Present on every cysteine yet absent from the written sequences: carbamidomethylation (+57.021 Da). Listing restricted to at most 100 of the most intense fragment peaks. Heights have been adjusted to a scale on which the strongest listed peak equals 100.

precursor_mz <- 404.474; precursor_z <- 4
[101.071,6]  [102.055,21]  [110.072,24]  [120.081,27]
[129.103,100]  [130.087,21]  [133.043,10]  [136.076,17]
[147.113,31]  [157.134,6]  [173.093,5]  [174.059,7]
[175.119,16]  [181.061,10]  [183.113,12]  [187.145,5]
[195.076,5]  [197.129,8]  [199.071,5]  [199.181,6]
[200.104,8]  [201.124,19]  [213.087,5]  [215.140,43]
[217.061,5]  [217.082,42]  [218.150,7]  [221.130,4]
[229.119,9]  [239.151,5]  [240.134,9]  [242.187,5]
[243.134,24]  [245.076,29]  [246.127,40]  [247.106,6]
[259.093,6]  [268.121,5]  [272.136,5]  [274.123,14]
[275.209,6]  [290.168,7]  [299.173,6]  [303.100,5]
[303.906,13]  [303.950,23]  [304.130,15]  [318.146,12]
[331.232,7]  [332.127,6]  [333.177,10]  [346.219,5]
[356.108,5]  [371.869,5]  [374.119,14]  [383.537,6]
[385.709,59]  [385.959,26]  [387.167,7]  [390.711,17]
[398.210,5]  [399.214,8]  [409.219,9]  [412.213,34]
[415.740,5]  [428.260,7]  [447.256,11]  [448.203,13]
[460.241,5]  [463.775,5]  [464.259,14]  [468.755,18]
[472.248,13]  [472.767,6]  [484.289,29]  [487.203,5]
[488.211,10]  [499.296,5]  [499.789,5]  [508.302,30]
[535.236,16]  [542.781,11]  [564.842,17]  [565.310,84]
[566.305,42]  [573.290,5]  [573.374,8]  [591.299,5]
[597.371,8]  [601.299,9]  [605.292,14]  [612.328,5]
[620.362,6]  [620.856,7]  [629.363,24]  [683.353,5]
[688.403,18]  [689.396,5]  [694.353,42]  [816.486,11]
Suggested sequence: LDEEIAQKN[+0.9840]NALKK (0.90) / LDEEIAQKNN[+0.9840]ALKK (0.05)
The peaks do not settle the modification site.
PTMs: deamidation on N9
Monoisotopic mass: 1613.8625 Da
Bond coverage: 9 of 13
From protein: Myosin-11 (Myh11, O08638)
Neutral mass: 1613.867 Da
Order not fixed by the main ion series: L1-D2, A6-Q7, N10-L12
Ion assignments for the leading candidate: y1 147.113, y2 275.209, y5 573.374, y6 688.403, y7 816.486, y9^2 508.302, y10^2 564.842, y11^2 629.363, b2 229.119, b4 487.203, y1-H2O 129.103, y1-NH3 130.087, y9-NH3^2 499.789, y11-H2O^2 620.362, y11-NH3^2 620.856, b11-H2O^2 605.292, a2 201.124, immonium Q 101.071, immonium E 102.055

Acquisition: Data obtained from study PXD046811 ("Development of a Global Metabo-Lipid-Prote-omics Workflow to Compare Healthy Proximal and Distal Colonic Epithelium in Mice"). Sample origin: Mus musculus. The sample: genotype: wild type; health: healthy. The digestion used trypsin. Measured on Q Exactive HF-X (HCD).